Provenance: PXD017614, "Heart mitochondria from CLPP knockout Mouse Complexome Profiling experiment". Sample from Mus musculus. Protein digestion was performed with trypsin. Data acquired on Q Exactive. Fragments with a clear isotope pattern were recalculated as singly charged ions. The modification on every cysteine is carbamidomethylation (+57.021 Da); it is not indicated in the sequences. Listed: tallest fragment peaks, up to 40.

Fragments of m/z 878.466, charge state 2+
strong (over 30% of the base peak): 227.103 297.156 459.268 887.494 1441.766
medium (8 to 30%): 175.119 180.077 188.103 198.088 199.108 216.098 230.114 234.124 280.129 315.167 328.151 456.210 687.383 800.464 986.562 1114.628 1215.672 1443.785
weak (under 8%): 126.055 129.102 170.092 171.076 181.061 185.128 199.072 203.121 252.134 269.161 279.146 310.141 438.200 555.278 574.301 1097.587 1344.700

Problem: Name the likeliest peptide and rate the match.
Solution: QSVPETQVSILDNGLR
Reliability: 99%

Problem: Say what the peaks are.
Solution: 175.119 (y1); 188.103 (a2); 198.088 (b2-H2O); 199.072 (b2-NH3); 199.108 (internal PE-CO); 216.098 (b2); 227.103 (internal PE); 230.114 (internal TQ); 297.156 (b3-H2O); 310.141 (internal PET-H2O); 315.167 (b3); 328.151 (internal PET); 456.210 (internal PETQ); 459.268 (y4); 555.278 (internal PETQV); 574.301 (y5); 687.383 (y6); 800.464 (y7); 887.494 (y8); 986.562 (y9); 1097.587 (y10-NH3); 1114.628 (y10); 1215.672 (y11); 1344.700 (y12); 1441.766 (y13)

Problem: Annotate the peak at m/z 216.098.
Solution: Ion b2 is the peak at m/z 216.098: the first 2 residues (QS), charge 1+.